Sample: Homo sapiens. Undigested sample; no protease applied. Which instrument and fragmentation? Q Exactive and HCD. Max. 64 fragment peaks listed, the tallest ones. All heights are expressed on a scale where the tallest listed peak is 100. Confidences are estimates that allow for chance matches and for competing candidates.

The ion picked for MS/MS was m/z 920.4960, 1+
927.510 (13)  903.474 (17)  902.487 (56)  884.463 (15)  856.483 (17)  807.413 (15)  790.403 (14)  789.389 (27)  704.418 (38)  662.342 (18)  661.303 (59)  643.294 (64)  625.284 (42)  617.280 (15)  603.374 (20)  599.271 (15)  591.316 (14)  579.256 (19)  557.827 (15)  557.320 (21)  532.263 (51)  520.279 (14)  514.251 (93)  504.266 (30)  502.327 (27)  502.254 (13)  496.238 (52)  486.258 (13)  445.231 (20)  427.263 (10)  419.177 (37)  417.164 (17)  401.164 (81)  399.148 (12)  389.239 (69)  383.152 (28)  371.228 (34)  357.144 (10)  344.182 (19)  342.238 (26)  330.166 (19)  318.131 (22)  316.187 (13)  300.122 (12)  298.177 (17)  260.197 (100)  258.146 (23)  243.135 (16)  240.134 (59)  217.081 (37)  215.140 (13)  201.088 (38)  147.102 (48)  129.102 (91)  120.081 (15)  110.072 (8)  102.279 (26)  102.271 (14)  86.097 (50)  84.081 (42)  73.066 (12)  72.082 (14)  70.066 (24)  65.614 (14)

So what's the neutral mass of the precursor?
Evaluating 1 × (m/z − 1.00728) gives 919.489 Da.

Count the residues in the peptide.
Number of residues: 8.

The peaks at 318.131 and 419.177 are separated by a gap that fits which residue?
Delta = 101.046; match: threonine (T) (residue mass 101.048).

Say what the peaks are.
mz,ion
260.197,y2 +KL
389.239,y3 +E
502.327,y4 +L
603.374,y5 +T
704.418,y6 +T
217.081,b2 +SE
318.131,b3 +T
419.177,b4 +T
532.263,b5 +L
661.303,b6 +E
371.228,y3-H2O
401.164,b4-H2O
514.251,b5-H2O
643.294,b6-H2O
504.266,a5
902.487,parent-H2O
903.474,parent-NH3
215.140,int. TL
240.134,int. EK-H2O
243.135,int. LE
258.146,int. EK
298.177,int. TTL-H2O
316.187,int. TTL
344.182,int. TLE
445.231,int. ETTL
84.081,imm K-NH3
86.097,imm L/I

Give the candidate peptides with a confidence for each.
#1 SETTLEKL, 99%

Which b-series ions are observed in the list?
b2, b3, b4, b5 and b6.

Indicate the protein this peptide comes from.
Centrosomal protein of 55 kDa (CEP55, Q53EZ4), residues 23 to 30.